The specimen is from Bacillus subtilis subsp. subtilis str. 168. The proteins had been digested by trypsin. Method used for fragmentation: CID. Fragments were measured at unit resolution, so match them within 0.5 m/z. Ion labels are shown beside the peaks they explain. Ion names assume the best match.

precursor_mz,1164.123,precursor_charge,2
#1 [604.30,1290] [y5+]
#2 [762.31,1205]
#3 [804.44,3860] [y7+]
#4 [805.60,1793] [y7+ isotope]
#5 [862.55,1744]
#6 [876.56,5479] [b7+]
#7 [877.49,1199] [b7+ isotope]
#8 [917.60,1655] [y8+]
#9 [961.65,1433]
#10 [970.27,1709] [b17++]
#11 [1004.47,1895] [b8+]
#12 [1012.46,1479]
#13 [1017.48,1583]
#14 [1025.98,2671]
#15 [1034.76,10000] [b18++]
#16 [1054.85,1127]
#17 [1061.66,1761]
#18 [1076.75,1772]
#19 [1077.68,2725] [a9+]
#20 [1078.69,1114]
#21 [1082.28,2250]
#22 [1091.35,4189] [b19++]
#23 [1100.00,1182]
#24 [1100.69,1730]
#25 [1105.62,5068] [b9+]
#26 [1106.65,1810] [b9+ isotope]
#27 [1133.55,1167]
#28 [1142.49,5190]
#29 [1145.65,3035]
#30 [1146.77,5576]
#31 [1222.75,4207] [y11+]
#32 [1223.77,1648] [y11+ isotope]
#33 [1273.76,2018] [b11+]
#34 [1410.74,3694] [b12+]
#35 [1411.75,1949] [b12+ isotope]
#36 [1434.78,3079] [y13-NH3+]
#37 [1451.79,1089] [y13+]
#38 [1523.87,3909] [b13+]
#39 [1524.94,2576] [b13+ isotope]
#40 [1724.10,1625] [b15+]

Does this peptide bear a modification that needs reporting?
No.

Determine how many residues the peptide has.
Its length is 20 residues.

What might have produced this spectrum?
TLYVQRDQTPAHLSLSQELK - 99%